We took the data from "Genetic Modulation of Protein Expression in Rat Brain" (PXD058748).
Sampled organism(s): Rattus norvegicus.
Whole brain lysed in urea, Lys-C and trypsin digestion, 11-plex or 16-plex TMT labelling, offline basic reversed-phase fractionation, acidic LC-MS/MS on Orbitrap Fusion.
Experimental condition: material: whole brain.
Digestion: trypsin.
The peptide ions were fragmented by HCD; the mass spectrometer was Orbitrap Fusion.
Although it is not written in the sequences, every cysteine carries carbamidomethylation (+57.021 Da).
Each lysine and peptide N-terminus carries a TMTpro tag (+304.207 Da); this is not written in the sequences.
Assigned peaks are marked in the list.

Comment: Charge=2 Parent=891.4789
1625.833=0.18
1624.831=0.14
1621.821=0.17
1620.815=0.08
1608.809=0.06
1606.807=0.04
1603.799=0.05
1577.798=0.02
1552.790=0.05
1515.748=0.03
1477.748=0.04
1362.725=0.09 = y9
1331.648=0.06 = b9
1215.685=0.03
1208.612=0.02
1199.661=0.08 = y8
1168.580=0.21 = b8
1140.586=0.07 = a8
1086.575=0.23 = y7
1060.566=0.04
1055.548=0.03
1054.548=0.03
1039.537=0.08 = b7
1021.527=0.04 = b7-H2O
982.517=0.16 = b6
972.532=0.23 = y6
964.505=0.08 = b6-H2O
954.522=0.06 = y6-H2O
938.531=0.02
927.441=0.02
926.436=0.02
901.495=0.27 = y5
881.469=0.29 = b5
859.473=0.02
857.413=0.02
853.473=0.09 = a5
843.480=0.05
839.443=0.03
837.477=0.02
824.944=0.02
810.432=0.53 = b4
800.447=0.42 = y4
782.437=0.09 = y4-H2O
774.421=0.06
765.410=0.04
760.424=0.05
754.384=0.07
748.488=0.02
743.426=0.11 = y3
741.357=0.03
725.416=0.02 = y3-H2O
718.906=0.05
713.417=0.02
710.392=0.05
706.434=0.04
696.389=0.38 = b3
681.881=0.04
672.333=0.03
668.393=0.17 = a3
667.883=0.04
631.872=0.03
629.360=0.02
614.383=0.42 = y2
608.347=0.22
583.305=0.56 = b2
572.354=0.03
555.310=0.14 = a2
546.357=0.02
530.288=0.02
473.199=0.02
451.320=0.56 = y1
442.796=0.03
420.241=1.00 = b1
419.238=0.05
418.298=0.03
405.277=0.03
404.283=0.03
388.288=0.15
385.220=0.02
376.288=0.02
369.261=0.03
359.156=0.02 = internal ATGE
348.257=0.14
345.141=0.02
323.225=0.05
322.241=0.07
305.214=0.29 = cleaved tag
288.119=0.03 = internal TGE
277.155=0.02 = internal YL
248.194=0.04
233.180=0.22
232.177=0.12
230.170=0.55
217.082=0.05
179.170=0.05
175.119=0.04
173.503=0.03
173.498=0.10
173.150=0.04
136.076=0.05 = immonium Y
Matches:
#1 DYLNATGEYK - 99%
Modifications: only the fixed ones | Chemical formula: C68[13C]14H126N14[15N]4O25 | Explained intensity: 63% | Bonds covered: 9 of 9 | Protein match: Nicotinamide-nucleotide adenylyltransferase (Nmnat1, A0A8I6ANE3) | Position in protein: 91-100 | Organism: Rattus norvegicus | Precursor neutral mass: 1780.943 Da | Stretches of unproven order: none